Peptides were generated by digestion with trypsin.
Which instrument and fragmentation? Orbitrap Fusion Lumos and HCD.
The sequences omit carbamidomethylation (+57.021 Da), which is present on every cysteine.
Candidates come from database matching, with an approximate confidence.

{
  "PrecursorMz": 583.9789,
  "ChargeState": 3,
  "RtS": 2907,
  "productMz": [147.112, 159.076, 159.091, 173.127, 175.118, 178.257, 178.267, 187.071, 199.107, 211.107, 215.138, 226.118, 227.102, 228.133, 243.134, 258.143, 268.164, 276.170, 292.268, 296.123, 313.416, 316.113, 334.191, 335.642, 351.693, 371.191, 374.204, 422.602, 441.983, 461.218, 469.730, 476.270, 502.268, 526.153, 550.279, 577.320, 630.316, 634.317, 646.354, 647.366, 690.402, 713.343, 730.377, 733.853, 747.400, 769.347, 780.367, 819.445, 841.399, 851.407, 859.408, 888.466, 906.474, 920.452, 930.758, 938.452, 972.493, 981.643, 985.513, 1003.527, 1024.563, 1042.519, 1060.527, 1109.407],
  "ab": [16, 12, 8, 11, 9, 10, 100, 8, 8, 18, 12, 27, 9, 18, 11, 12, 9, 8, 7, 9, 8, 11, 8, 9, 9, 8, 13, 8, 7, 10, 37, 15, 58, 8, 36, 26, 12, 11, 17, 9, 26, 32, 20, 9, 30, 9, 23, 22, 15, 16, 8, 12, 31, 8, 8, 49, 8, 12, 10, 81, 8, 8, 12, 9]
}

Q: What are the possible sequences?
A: FKEQLTPSEITSLEK, confident, 99%

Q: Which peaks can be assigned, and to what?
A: 147.112: y1, 476.270: y4, 577.320: y5, 690.402: y6, 819.445: y7, 906.474: y8, 1003.527: y9, 502.268: y9^2+, 276.170: b2, 646.354: b5, 747.400: b6, 374.204: b6^2+, 1060.527: b9, 258.143: y2-H2O, 888.466: y8-H2O, 985.513: y9-H2O, 730.377: b6-NH3, 1042.519: b9-H2O, 371.191: int. EQL

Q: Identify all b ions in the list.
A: b2, b5, b6 and b9.